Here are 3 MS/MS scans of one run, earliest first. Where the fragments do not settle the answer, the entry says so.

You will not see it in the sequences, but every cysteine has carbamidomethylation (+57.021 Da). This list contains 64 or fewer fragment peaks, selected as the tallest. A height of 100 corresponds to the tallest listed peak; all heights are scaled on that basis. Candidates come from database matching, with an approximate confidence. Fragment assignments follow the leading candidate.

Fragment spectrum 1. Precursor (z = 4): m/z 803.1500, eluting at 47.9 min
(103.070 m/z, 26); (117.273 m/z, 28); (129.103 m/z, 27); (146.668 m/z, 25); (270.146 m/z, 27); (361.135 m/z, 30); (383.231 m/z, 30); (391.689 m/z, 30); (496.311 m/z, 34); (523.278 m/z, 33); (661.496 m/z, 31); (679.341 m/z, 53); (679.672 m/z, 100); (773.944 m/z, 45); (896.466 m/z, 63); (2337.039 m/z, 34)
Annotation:
523.278 y4
896.466 y15^2
679.341 y17^3
270.146 b3
383.231 b4
496.311 b5
679.672 y17^3+i
ID: TPALIVYGDQDPM(ox)GQTSFEHLKQLPNHR with an M+1 precursor
Conf.: 0.50
Not ruled out: TPALIVYGDQ(deam)DPM(ox)GQTSFEHLKQLPNHR (confidence 0.05)
The 1 Da shift has two readings: isotope or deamidation.
Neutral mass: 3208.571 Da (M+1 peak)

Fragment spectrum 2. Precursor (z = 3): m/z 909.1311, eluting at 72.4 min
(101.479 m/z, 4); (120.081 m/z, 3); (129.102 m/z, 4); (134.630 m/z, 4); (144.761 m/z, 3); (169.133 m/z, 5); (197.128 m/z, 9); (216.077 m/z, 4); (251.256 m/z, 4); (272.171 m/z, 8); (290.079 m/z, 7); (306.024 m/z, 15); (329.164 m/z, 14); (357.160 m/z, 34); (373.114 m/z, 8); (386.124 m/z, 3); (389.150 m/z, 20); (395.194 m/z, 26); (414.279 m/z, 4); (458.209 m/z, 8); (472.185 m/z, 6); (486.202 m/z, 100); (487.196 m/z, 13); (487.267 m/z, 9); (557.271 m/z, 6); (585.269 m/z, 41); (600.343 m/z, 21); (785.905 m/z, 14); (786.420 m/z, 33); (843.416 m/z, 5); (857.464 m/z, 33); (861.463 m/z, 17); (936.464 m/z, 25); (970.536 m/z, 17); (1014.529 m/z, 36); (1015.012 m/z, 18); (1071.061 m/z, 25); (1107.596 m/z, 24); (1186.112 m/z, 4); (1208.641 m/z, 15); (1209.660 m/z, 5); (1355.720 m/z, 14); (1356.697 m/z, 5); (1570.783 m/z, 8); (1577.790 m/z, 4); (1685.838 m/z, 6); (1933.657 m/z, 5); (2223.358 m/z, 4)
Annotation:
272.171 y2
487.267 y4
600.343 y5
786.420 y6
857.464 y7
970.536 y8
1107.596 y9
1208.641 y10
1355.720 y11
1570.783 y13
785.905 y13^2
1685.838 y14
843.416 y14^2
936.464 y16^2
1014.529 y18^2
1071.061 y19^2
197.128 b2
357.160 b3
486.202 b4
585.269 b5
169.133 a2
329.164 a3
458.209 a4
557.271 a5
290.079 internal CE
389.150 internal CEV
120.081 imm. F
ID: (+26)-LGCEVLGVSVDSQFTHLAWINTPR
Conf.: 0.90
Modifications: an acetaldehyde adduct on the N-terminus | Neutral mass: 2724.371 Da

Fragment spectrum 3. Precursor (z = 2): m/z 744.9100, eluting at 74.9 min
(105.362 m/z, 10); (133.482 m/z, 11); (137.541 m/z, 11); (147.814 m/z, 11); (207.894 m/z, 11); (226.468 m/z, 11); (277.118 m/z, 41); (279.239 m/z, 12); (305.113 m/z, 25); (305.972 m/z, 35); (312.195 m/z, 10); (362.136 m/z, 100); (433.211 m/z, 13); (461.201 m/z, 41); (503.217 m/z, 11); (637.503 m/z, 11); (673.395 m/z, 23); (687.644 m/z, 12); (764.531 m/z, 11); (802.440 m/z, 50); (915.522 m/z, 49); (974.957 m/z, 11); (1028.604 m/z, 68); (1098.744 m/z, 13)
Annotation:
673.395 y7
802.440 y8
915.522 y9
1028.604 y10
305.113 b2
362.136 b3
461.201 b4
277.118 a2
ID: (+26)-DYGVLLEGSGLALR
Conf.: 0.40
Neutral mass: 1487.805 Da

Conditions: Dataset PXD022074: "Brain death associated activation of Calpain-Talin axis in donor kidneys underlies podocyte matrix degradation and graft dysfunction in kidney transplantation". The biological source of the sample is Homo sapiens. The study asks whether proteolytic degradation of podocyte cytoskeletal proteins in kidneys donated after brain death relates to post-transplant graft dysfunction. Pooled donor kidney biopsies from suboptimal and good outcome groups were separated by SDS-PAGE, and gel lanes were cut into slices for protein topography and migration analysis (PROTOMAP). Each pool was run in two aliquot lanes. The sample: run type: fraction series; material: kidney cortex biopsy, pooled; fraction: gel slice 20. The peptides come from proteins digested with trypsin. MS/MS acquired on Q Exactive HF.